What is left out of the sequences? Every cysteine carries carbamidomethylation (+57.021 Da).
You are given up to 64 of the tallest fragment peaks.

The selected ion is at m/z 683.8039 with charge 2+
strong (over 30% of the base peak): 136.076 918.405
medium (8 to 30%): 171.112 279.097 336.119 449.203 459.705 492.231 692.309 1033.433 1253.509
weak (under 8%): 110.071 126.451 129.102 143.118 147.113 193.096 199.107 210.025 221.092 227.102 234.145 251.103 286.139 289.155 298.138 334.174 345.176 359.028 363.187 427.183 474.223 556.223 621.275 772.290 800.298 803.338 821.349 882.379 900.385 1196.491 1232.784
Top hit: LGYDPEAEEESK
Match confidence: 99%
Error: -0.3 ppm
Backbone bonds with an ion: 11 of 11
Source protein: Arf-GAP domain-containing protein (SMACR_09463, A0A8S8ZI51)
Neutral mass: 1365.593 Da
Residues whose order the peaks leave open: none
Matched peaks: 129.102 y1-H2O, 136.076 immonium Y, 143.118 a2, 147.113 y1, 171.112 b2, 193.096 internal GY-CO, 199.107 internal PE-CO, 221.092 internal GY, 227.102 internal PE, 234.145 y2, 251.103 internal YD-CO, 279.097 internal YD, 298.138 internal PEA, 334.174 b3, 336.119 internal GYD, 345.176 y3-H2O, 363.187 y3, 427.183 internal PEAE, 449.203 b4, 459.705 y8^2, 474.223 y4-H2O, 492.231 y4, 556.223 internal PEAEE, 621.275 y5, 692.309 y6, 803.338 y7-H2O, 821.349 y7, 900.385 y8-H2O, 918.405 y8, 1033.433 y9, 1196.491 y10, 1253.509 y11

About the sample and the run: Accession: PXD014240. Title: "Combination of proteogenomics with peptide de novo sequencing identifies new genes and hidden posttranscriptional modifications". Sample: Sordaria macrospora. Digestion was done with trypsin.